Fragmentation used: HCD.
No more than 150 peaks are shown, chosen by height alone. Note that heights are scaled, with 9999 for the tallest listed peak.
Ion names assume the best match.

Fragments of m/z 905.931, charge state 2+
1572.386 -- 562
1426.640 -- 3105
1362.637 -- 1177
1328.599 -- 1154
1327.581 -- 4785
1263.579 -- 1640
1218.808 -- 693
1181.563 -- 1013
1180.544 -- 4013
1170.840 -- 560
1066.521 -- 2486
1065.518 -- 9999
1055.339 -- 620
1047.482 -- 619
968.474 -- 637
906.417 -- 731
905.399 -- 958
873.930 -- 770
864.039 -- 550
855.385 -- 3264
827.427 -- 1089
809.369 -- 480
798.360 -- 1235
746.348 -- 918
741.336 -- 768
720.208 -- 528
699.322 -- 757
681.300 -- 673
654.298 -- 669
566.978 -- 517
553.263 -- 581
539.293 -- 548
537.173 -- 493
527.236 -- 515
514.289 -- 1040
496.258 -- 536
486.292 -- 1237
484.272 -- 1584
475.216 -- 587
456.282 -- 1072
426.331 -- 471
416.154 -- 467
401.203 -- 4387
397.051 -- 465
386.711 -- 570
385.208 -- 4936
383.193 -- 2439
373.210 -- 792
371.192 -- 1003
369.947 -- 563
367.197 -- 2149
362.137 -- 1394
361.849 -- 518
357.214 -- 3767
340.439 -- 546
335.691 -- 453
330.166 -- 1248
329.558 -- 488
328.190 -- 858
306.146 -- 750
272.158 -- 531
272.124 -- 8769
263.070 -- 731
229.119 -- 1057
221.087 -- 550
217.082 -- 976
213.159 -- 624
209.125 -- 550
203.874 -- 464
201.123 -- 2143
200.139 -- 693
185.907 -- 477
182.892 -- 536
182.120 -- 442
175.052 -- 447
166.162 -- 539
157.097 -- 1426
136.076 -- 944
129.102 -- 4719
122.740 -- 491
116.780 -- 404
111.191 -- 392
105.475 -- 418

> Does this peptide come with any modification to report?
Yes - oxidation on M6.

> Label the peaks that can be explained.
367.197 y3, 654.298 y6, 741.336 y7, 798.360 y8, 855.385 y9, 968.474 y10, 1065.518 y11, 1180.544 y12, 1327.581 y13, 1426.640 y14, 157.097 b2, 272.124 b3, 385.208 b4, 484.272 b5, 746.348 b7, 1263.579 y13-CH4SO, 129.102 a2, 357.214 a4, 456.282 a5, 873.930 parent-CH4SO^2+, 200.139 AK internal, 201.123 DI-CO internal, 213.159 IV internal, 217.082 DT internal, 229.119 DI internal, 263.070 M[Oxidation]D internal, 362.137 VM[Oxidation]D internal, 383.193 DPLG internal, 136.076 immonium Y, 1066.521 y11 iso1

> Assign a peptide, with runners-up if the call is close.
GVDIVM[Oxidation]DPLGGSDTAKGY 99%